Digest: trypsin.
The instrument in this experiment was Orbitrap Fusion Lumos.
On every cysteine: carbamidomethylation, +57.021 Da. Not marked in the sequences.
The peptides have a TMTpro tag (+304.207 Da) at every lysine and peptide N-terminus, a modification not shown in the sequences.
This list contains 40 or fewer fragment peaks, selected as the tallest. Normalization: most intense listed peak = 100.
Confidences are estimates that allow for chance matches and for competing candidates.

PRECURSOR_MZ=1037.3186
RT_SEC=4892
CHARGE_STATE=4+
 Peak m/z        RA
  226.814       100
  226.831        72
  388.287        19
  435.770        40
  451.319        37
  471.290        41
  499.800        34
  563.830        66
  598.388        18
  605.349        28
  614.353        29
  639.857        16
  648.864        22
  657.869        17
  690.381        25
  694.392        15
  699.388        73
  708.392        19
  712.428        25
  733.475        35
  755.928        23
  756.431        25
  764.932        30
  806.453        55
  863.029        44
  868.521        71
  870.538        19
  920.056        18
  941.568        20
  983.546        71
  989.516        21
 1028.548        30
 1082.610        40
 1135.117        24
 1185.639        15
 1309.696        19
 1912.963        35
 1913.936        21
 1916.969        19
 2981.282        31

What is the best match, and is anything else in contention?
LTLTHAGQTSTLTFTGDEENPLKVN[Deamidated]GVNFK
How sure: 99%

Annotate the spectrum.
699.388 is b11-H2O++, 983.546 is y6+, 868.521 is y5+, 563.830 is b8++, 806.453 is b13-H2O++, 863.029 is y10++, 471.290 is b6++, 1082.610 is y7+, 435.770 is b5++, 451.319 is y1+, 733.475 is b4+, 499.800 is b7++, 764.932 is b12++, 614.353 is b9++, 605.349 is b9-H2O++, 712.428 is y3+, 756.431 is b12-H2O++ isotope, 1135.117 is y15++, 755.928 is b12-H2O++, 648.864 is b10-H2O++, 941.568 is b6+, 708.392 is b11++, 1309.696 is y18++, 870.538 is b5+, 920.056 is y11++, 598.388 is y2+, 657.869 is b10++, 1185.639 is y16++